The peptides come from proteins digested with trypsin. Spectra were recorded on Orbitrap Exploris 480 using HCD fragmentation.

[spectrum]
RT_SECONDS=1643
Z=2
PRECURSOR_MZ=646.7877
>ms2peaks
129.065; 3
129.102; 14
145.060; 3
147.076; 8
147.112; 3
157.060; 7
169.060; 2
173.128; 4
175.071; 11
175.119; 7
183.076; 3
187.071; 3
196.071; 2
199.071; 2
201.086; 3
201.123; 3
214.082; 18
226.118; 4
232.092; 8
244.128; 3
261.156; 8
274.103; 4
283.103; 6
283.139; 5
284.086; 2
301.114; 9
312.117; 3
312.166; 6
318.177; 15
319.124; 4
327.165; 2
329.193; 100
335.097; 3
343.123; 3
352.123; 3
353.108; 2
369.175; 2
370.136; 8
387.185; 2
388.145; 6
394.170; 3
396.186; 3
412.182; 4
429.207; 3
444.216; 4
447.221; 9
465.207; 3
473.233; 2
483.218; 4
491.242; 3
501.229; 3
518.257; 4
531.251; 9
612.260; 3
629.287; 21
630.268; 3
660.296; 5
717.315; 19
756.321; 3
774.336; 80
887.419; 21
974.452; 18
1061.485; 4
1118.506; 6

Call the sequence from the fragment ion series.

Precursor: m/z 646.7877; charge: 2+; neutral mass: 1291.561 Da.

y ions, from the C-terminus, starting at water plus a proton (19.018):
y1 175.119: +156.101 = R
y3 329.193: +154.074 = a gap that fits G + P (order open)
y4 444.216: +115.023 = D
y5 531.251: +87.035 = S
y6 660.296: +129.045 = E
y7 717.315: +57.019 = G
y8 774.336: +57.021 = G
y9 887.419: +113.083 = L/I
y10 974.452: +87.033 = S
y11 1061.485: +87.033 = S
y12 1118.506: +57.021 = G
Whole peptide (MH+) minus the last y ion: 174.06 = a gap consistent with S + S

The b series is read from the N-terminus and starts from a proton (1.007):
b2 175.071: +174.064 = a gap consistent with S + S
b3 232.092: +57.021 = G
b4 319.124: +87.032 = S

These singly charged ions give only part of the sequence: <gap 174.064>GSSLGGESD<gap 154.074>R. Leu and Ile weigh the same, so both are written L.

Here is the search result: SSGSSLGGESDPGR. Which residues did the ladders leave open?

SS accounts for the 174.064 gap (calc. 174.064).
PG accounts for the 154.074 gap (calc. 154.074).
Peptide mass: 1291.564 Da (calculated).

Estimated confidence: 0.99
Fragment ions:
  145.06 SG internal
  147.08 a2
  157.06 b2-H2O
  169.06 GE-H2O internal
  173.13 SL-CO internal
  175.07 b2
  175.12 y1
  187.07 GE internal
  201.12 SL internal
  214.08 b3-H2O
  232.09 b3
  274.10 GES internal
  301.11 b4-H2O
  312.17 y3-NH3
  319.12 b4
  329.19 y3
  388.15 b5-H2O
  444.22 y4
  501.23 b6-H2O
  531.25 y5
  660.30 y6
  717.32 y7
  756.32 y8-H2O
  774.34 y8
  887.42 y9
  974.45 y10
  1061.49 y11
  1118.51 y12